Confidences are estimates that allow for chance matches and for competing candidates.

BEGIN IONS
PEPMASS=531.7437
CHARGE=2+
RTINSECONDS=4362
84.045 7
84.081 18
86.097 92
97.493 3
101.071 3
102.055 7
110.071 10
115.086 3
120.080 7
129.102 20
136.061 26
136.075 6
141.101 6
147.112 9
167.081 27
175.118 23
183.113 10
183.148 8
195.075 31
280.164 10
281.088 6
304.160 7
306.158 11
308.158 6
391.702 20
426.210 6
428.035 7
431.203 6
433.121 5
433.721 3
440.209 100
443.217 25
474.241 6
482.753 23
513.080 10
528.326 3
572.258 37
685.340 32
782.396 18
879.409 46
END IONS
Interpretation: LS[Phospho]PLEHMR, firm, 99%
Modifications: phosphorylation on S2; Elemental formula: C42H72N13O15PS; Matched intensity: 48%; Protein match: Rho GTPase-activating protein 44 (EGK_08215, G7NIT6); Location: 776-783; Protein's organism: Macaca mulatta; Observed mass: 1061.473 Da
Peak identities: imm. E-18 (84.045); imm. L/I (86.097); imm. E (102.055); imm. H (110.071); y1 (175.118); b2-98 (183.113); b3-98 (280.164); b2 (281.088); y2 (306.158); y6^2 (391.702); y7-98^2 (426.210); y3 (443.217); prec-98^2 (482.753); y4 (572.258); y5 (685.340); y6 (782.396)

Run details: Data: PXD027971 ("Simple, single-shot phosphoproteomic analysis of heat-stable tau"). The study covers Macaca mulatta and Rattus norvegicus. Recorded for this sample: material: dorsolateral prefrontal cortex; time: 25.3 years of age; age group: aged; extract: heat-stable fraction, TiO2 phosphopeptide enrichment. Digestion was done with trypsin. What were the spectra measured on? Q Exactive.